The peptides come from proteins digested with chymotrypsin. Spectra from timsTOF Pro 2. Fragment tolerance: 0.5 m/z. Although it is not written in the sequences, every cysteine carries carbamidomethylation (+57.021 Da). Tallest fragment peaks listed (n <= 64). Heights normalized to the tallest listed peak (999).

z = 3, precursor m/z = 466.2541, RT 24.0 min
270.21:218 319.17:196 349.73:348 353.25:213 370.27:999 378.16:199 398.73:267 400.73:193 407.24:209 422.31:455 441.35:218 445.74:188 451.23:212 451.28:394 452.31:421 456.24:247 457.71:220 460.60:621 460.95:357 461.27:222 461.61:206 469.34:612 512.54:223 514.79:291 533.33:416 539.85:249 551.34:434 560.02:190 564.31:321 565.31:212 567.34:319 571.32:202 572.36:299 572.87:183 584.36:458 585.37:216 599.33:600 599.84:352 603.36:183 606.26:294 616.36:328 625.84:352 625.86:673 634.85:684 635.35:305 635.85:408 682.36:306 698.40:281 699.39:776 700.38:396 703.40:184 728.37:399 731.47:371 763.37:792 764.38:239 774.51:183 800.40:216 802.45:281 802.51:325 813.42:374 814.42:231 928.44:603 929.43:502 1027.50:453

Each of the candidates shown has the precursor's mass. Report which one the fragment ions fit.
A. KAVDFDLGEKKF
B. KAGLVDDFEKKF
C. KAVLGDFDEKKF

Answer: B
Matching the b and y ions to the spectrum gives 5 for A, 15 for B and 11 for C.

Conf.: 99%
Ion assignments: 422.31 (y3) | 551.34 (y4) | 698.40 (y5) | 813.42 (y6) | 407.24 (y6++) | 928.44 (y7) | 1027.50 (y8) | 599.33 (y10++) | 634.85 (y11++) | 370.27 (b4) | 469.34 (b5) | 584.36 (b6) | 699.39 (b7) | 616.36 (b11++) | 353.25 (b4-NH3) | 451.28 (b5-H2O) | 441.35 (a5) | 460.60 (prec-H2O+++) | 585.37 (b6 13C) | 700.38 (b7 13C) | 814.42 (y6 13C)